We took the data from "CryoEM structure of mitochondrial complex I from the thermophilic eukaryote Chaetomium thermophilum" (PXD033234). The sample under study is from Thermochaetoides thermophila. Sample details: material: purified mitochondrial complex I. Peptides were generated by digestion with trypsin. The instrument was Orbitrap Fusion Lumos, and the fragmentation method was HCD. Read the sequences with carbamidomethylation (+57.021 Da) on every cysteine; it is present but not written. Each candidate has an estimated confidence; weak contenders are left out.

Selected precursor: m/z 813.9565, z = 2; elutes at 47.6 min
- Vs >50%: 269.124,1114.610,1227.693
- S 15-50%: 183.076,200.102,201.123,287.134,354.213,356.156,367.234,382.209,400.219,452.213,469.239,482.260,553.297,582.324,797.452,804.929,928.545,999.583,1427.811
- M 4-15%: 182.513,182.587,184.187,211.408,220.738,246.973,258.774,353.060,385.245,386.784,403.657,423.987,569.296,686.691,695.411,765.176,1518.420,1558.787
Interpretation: AQSIIDALPGSNLLSK, 90%
Calculated monoisotopic mass: 1625.8988 Da | Share of listed intensity explained: 65% | Bond coverage: 6 of 15 | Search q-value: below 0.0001 | From protein: ATP synthase subunit 4 (CTHT_0003360, G0RZL3) | Location: 51-66 | Species: Chaetomium thermophilum | Precursor neutral mass: 1625.898 Da
Assigned peaks: b2-NH3 at 183.076, b2 at 200.102, int(SI) at 201.123, b3-H2O at 269.124, b3 at 287.134, int(PGSN) at 356.156, b4-H2O at 382.209, b4 at 400.219, int(PGSNL) at 469.239, int(PGSNLL) at 582.324, y8-H2O at 797.452, y9 at 928.545, y10 at 999.583, y11 at 1114.610, y12 at 1227.693, y14 at 1427.811